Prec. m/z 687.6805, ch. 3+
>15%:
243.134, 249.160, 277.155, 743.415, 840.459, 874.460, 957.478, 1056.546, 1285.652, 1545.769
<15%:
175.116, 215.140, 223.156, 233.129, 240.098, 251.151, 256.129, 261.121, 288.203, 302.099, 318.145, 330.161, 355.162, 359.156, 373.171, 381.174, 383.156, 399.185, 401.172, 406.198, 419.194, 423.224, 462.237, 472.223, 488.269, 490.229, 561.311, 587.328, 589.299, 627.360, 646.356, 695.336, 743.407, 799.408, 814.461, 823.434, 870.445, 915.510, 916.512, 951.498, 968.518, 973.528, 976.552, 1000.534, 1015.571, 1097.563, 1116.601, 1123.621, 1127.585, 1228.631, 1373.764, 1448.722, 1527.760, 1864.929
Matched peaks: 175.116 is y1 +R | 288.203 is y2 +L | 627.360 is y5 +THT | 799.408 is y7 +GD | 870.445 is y8 +A | 957.478 is y9 +S | 1056.546 is y10 +V | 1127.585 is y11 +A | 1228.631 is y12 +T | 1285.652 is y13 +G | 1448.722 is y14 +Y | 1545.769 is y15 +P | 243.134 is b2 +LE | 1527.760 is y15-H2O | 399.185 is b4-H2O | 215.140 is a2 | 318.145 is internal-PYG | 419.194 is internal-PYGT | 490.229 is internal-PYGTA | 589.299 is internal-PYGTAV
Top candidate: LESSVPYGTAVSAGDTHTLR
Match confidence: 99%
Other contenders: n/a
Modified residues: none
Elemental formula: C88H141N25O32
Theoretical neutral mass: 2060.0174 Da
Mass error: +1.1 ppm
Bond coverage: 13 of 19
Protein: Activator of Hsp90 ATPase homologue 1/2-like C-terminal domain-containing protein (SRIMR7_21735, A0ABY3Z4T7)
Observed mass: 2060.020 Da
Order not fixed by the main ion series: L1-E2, S3-V5, G14-D15, T16-T18

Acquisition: Origin (species): Streptomyces rimosus subsp. rimosus. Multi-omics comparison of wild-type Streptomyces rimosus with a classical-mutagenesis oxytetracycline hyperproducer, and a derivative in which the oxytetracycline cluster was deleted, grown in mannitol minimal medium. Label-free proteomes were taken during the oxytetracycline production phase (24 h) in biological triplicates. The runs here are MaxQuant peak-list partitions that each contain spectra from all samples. The sample: material: cells. For digestion, trypsin was used. Tandem mass spectra were obtained on Q Exactive HF. Peaks come from MaxQuant's processed lists, in which most multiply charged fragments are given as 1+.